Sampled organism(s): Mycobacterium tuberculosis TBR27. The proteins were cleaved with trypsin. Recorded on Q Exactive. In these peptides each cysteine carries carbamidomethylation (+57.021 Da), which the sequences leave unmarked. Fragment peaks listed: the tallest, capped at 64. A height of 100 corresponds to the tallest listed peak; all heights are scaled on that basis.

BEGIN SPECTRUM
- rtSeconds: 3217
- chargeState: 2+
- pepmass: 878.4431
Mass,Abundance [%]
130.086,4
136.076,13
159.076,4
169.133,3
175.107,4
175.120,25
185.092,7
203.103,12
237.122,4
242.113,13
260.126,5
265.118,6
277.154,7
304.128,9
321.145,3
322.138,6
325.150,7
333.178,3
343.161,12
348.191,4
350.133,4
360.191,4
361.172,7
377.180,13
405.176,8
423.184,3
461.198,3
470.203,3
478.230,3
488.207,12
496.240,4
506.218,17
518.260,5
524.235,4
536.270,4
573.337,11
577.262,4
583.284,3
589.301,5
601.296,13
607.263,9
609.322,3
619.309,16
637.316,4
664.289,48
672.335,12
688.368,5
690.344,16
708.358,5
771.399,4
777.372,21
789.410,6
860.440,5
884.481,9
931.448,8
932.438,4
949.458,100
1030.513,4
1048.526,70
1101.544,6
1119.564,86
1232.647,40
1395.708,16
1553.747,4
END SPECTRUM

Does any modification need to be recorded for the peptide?
No, there is none to report.

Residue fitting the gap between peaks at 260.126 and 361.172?
The spacing comes out at 101.046. That corresponds to threonine (T), residue mass 101.048.

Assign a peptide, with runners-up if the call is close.
TTGTYLAVATIGTESDR
Assignment confidence: 99%

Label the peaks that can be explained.
y1 at 175.12, y3 at 377.18, y4 at 506.22, y5 at 607.26, y6 at 664.29, y7 at 777.37, y9 at 949.46, y10 at 1048.53, y11 at 1119.56, y12 at 1232.65, y13 at 1395.71, b2 at 203.10, b3 at 260.13, b4 at 361.17, b5 at 524.24, b6 at 637.32, b7 at 708.36, y4-H2O at 488.21, y9-H2O at 931.45, y9-NH3 at 932.44, y10-H2O at 1030.51, y11-H2O at 1101.54, b2-H2O at 185.09, b3-H2O at 242.11, b4-H2O at 343.16, b6-H2O at 619.31, b7-H2O at 690.34, b8-H2O at 789.41, a2 at 175.11, a4 at 333.18, a5 at 496.24, a6 at 609.32, TG internal at 159.08, TY-CO internal at 237.12, TY internal at 265.12, YL internal at 277.15, GTY-H2O internal at 304.13, GTY internal at 322.14, YLA internal at 348.19, TGTY internal at 423.18, immonium Y at 136.08

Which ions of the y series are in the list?
y1, y3, y4, y5, y6, y7, y9, y10, y11, y12 and y13.